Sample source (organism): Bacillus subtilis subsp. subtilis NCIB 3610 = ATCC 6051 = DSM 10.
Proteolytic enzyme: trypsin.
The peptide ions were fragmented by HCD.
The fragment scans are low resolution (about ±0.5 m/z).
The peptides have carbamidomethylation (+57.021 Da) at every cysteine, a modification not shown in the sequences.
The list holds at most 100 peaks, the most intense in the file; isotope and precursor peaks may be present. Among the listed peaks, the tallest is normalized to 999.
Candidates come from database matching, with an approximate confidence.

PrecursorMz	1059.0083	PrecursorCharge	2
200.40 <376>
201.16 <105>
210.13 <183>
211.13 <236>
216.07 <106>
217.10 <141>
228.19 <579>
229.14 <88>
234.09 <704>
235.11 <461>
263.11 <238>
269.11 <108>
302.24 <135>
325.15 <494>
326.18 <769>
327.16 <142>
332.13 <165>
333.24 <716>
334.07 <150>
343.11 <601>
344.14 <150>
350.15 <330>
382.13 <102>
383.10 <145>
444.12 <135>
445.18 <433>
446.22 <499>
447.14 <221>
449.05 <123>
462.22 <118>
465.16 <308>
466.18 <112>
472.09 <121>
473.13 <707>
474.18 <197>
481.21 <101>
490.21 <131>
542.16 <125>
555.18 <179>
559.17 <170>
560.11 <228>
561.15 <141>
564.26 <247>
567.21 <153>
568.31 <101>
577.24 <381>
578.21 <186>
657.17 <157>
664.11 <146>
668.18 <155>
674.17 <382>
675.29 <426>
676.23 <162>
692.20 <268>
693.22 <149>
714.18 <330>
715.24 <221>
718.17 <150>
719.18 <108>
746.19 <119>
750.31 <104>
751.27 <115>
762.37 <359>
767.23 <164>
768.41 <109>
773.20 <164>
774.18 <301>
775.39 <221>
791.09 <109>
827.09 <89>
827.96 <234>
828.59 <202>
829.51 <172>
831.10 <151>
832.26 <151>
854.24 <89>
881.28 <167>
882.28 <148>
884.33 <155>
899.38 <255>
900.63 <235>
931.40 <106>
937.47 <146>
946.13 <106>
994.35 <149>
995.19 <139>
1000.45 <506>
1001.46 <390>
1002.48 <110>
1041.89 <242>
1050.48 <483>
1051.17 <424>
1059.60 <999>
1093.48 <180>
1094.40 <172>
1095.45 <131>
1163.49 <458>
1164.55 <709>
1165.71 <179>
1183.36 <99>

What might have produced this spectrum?
QVDFSDVYYTANHMIVSK
Certainty: firm
Other candidates: none

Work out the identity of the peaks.
234.09 y2 +SK, 333.24 y3 +V, 446.22 y4 +I, 899.38 y8, 1000.45 y9 +T, 1163.49 y10 +Y, 228.19 b2 +QV, 343.11 b3 +D, 490.21 b4 +F, 692.20 b6 +SD, 216.07 y2-H2O, 217.10 y2-NH3, 210.13 b2-H2O, 325.15 b3-H2O, 472.09 b4-H2O, 473.13 b4-NH3, 559.17 b5-H2O, 560.11 b5-NH3, 674.17 b6-H2O, 773.20 b7-H2O, 462.22 a4, 577.24 y5 or b5, 474.18 b4-NH3 isotope, 693.22 b6 isotope, 1001.46 y9 isotope

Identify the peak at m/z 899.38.
Ion: y8. m/z: 899.38. Corresponds to the last 8 residues (ANHMIVSK), charge 1+.

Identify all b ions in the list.
b2, b3, b4 and b6.

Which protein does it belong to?
Arginine-binding extracellular protein ArtP (artP, P54535), residues 107 to 124.

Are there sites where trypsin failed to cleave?
None present.